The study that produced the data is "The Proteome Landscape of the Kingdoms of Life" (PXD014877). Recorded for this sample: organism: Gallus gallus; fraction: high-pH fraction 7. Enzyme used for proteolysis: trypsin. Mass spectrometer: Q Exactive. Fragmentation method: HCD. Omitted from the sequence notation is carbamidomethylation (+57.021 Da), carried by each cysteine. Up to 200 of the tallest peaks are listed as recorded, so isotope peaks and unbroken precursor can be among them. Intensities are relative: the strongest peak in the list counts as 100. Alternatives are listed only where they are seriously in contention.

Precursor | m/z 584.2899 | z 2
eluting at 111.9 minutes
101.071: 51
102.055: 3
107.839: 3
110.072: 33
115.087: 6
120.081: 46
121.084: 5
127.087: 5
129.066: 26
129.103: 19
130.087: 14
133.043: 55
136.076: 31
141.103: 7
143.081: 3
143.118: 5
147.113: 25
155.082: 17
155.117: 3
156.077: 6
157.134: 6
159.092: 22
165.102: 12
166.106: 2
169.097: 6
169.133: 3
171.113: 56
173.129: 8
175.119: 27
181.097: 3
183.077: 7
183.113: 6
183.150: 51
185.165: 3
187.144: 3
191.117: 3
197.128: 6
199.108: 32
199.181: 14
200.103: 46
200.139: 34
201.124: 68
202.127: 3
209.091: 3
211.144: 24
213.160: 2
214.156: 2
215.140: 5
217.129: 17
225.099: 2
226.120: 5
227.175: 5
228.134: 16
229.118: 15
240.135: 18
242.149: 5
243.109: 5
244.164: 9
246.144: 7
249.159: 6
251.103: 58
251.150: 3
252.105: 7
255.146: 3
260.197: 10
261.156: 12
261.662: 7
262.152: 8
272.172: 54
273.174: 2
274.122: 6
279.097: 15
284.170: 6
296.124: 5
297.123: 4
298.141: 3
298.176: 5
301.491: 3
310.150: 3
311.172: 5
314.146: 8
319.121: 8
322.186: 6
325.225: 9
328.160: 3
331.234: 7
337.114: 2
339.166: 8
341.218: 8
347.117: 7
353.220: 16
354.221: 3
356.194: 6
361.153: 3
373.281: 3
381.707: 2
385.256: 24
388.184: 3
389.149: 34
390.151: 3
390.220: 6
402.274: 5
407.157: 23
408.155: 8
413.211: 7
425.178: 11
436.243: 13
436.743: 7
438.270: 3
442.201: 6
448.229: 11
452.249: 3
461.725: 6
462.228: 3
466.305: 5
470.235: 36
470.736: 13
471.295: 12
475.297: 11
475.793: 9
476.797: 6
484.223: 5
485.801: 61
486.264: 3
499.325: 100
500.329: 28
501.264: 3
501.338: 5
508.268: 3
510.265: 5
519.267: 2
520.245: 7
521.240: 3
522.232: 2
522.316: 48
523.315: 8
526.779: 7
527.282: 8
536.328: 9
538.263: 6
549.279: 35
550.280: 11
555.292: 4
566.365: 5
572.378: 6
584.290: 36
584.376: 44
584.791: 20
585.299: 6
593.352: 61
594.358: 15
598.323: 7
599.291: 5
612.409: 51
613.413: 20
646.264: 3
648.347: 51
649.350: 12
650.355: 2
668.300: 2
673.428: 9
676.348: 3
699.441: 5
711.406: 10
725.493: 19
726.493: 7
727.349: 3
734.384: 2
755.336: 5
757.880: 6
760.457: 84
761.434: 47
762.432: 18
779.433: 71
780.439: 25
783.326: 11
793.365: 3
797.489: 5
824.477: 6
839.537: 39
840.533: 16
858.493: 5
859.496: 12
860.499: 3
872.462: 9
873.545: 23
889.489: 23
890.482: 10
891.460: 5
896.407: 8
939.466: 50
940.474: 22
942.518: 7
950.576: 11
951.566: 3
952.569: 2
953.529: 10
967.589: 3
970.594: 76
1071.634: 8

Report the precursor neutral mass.
From (m/z − 1.00728) × 2 we get 1166.565 Da.

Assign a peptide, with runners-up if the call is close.
DLCWAHLPR (confidence 0.99)

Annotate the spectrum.
* 779.43 = y6
* 201.12 = a2
* 593.35 = y5
* 133.04 = immonium C(cam)
* 272.17 = y2
* 939.47 = y7
* 522.32 = y4
* 584.29 = precursor(2+)
* 470.24 = y7(2+)
* 389.15 = b3
* 110.07 = immonium H
* 175.12 = y1
* 780.44 = y6 isotope
* 385.26 = y3
* 159.09 = immonium W
* 940.47 = y7 isotope
* 584.79 = precursor(2+) isotope
* 229.12 = b2
* 594.36 = y5 isotope
* 470.74 = y7(2+) isotope
* 783.33 = b6
* 523.32 = y4 isotope
* 896.41 = b7
* 527.28 = y8(2+) isotope
* 261.66 = y4(2+)
* 526.78 = y8(2+)
* 322.19 = internal AHL
* 461.73 = y7-NH3(2+)
* 585.30 = precursor(2+) 2nd isotope
* 390.22 = y6(2+)
* 755.34 = a6
* 508.27 = internal WAHL
* 462.23 = y7-NH3(2+) isotope
* 361.15 = a3
* 255.15 = y2-NH3
* 646.26 = b5
* 202.13 = a2 isotope
* 390.15 = b3 isotope
* 381.71 = y6-NH3(2+)
* 273.17 = y2 isotope

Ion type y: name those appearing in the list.
y1, y2, y3, y4, y5, y6, y7 and y8.

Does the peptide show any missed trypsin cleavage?
None were missed.

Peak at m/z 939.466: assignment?
m/z 939.466 is assigned as y7, that is, the last 7 residues (CWAHLPR), charge 1+.